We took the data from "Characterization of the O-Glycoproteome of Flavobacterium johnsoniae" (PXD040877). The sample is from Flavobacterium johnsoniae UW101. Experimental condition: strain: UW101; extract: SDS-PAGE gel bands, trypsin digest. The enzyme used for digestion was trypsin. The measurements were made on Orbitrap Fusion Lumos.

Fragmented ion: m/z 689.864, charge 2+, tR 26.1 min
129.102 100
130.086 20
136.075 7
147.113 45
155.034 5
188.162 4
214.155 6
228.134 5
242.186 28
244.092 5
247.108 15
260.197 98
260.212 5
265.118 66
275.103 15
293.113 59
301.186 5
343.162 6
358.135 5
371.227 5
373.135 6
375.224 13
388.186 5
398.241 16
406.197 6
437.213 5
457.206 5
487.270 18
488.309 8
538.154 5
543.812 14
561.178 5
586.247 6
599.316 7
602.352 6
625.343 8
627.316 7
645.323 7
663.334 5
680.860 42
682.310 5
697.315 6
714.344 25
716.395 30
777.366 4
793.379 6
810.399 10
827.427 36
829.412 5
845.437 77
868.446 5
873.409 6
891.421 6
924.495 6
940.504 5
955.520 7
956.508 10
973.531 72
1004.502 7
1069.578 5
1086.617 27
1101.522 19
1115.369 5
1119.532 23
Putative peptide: EYLKENNLDLK (0.99)
Mods: none
Elemental formula: C61H99N15O21
From protein: Probable nicotinate-nucleotide pyrophosphorylase [carboxylating] (Fjoh_3488, A5FE64)
Neutral mass: 1377.713 Da
Peak annotations: {"147.113": "y1+", "260.197": "y2+", "375.224": "y3+", "488.309": "y4+", "602.352": "y5+", "716.395": "y6+", "845.437": "y7+", "973.531": "y8+", "487.270": "y8++", "1086.617": "y9+", "543.812": "y9++", "625.343": "y10++", "293.113": "b2+", "406.197": "b3+", "663.334": "b5+", "891.421": "b7+", "1004.502": "b8+", "1119.532": "b9+", "129.102": "y1-H2O+", "130.086": "y1-NH3+", "242.186": "y2-H2O+", "827.427": "y7-H2O+", "955.520": "y8-H2O+", "956.508": "y8-NH3+", "275.103": "b2-H2O+", "388.186": "b3-H2O+", "645.323": "b5-H2O+", "873.409": "b7-H2O+", "437.213": "b7-H2O++", "1101.522": "b9-H2O+", "265.118": "a2+", "680.860": "prec-H2O++", "228.134": "internal NL", "244.092": "internal EN", "343.162": "internal NLD", "358.135": "internal ENN", "371.227": "internal LKE", "457.206": "internal NNLD", "136.075": "imm Y"}